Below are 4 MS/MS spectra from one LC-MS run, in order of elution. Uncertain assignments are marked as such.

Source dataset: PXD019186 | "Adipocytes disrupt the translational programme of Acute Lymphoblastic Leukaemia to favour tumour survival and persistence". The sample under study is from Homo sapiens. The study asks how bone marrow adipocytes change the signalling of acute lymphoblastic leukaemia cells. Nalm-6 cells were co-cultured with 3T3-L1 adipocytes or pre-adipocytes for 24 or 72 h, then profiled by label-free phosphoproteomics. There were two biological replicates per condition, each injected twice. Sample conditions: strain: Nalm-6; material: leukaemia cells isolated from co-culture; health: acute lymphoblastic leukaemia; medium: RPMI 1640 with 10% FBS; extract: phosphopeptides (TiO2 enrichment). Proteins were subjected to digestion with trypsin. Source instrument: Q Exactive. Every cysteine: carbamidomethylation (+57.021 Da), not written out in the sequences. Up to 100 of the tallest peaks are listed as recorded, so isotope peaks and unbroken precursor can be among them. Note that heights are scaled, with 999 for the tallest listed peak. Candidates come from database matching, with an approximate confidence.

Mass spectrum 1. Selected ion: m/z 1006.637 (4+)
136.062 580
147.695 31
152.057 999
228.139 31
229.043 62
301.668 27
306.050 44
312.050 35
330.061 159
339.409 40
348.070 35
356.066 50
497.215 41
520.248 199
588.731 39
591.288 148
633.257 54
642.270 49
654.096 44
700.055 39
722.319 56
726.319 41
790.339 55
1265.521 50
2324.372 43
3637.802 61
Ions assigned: 520.248 is y5, 591.288 is y6 +A, 722.319 is y7 +M, 642.270 is b13++, 726.319 is b15++ +PA, 790.339 is b16++ +Q, 1265.521 is b13-H2O, 633.257 is b13-H2O++
Rank 1: HNSDAHSTTSSASPAQS[+79.9663]PCYSNQSDDGSDTEMASGSNR
Chance of being right: 25%
Other candidates: HNSDAHSTTSSASPAQSPCYSNQSDDGS[+79.9663]DTEMASGSNR (10%); HNSDAHSTTSSASPAQSPCYSNQS[+79.9663]DDGSDTEMASGSNR (5%); HNSDAHSTTSSASPAQSPCY[+79.9663]SNQSDDGSDTEMASGSNR (5%); anything else (55%)
Neutral mass: 4022.519 Da

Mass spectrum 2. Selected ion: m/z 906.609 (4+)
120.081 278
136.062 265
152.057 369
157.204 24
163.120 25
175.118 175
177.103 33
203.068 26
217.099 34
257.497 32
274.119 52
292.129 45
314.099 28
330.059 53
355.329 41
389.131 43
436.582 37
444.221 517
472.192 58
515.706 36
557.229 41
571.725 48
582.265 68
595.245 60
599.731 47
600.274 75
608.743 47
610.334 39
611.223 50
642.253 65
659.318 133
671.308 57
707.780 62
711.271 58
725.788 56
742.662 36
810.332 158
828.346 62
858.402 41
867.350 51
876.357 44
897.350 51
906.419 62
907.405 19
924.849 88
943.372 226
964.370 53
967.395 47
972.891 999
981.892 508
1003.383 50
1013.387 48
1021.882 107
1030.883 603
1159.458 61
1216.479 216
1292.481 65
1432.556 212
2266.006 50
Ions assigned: 175.118 is y1 +R, 444.221 is y4 +PGD, 611.223 is y5 +S[+79.9663], 1003.383 is y9, 924.849 is y17++, 1030.883 is y19++ +PD, 203.068 is b2 +DS, 642.253 is b7, 828.346 is b9 +SV, 943.372 is b10 +D, 472.192 is b10++, 515.706 is b11++ +S, 1159.458 is b12 +E, 1216.479 is b13 +G, 608.743 is b13++, 725.788 is b15++ +FS, 967.395 is b20++, 600.274 is y6-H3PO4, 671.308 is y7-H3PO4, 981.892 is y19-H3PO4++, 1021.882 is y19-H2O++, 711.271 is b8-H2O, 810.332 is b9-H2O, 599.731 is b13-H2O++, 1432.556 is b15-H2O, 274.119 is internal-GFS-H2O, 292.129 is internal-GFS, 389.131 is internal-DSEG, 595.245 is internal-PDTGSH, 120.081 is imm. F
Rank 1: DSGHGSTSVDSEGFSIPDTGSHCSSEYAASS[+79.9663]PGDR
Chance of being right: 95%
Protein's organism: Homo sapiens; Neutral mass: 3622.407 Da

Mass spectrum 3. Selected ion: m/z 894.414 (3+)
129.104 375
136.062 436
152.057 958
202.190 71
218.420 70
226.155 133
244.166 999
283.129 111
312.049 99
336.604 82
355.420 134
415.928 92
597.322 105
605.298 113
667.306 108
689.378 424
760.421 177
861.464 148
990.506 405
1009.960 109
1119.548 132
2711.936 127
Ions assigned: 244.166 is y2 +PK, 689.378 is y7, 760.421 is y8 +A, 861.464 is y9 +T, 990.506 is y10 +E, 1119.548 is y11 +E, 226.155 is y2-H2O
Rank 1: KSFSKEELMSS[+79.9663]DLEETAGSTSIPK
Chance of being right: 25%
Other candidates: KSFSKEELMS[+79.9663]SDLEETAGSTSIPK (25%); KSFS[+79.9663]KEELMSSDLEETAGSTSIPK (20%); KS[+79.9663]FSKEELMSSDLEETAGSTSIPK (20%)
Protein's organism: Homo sapiens; Neutral mass: 2680.220 Da

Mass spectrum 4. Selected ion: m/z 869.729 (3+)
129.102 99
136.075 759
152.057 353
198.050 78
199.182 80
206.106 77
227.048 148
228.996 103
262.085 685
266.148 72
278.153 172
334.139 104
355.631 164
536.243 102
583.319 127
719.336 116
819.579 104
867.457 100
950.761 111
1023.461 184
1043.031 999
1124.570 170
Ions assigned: 278.153 is y2 +MK, 536.243 is y4 +EE, 1023.461 is y9, 262.085 is b2 +TC, 129.102 is y1-H2O, 1043.031 is y19-H3PO4++, 1124.570 is y20-H3PO4++, 583.319 is internal-PLESR, 136.075 is imm. Y
Rank 1: TCYPLESRPSLS[+79.9663]LGTITDEEMK
Chance of being right: 25%
Other candidates: TCYPLESRPS[+79.9663]LSLGTITDEEMK (20%); TCYPLES[+79.9663]RPSLSLGTITDEEMK (15%); anything else (40%)
Neutral mass: 2606.165 Da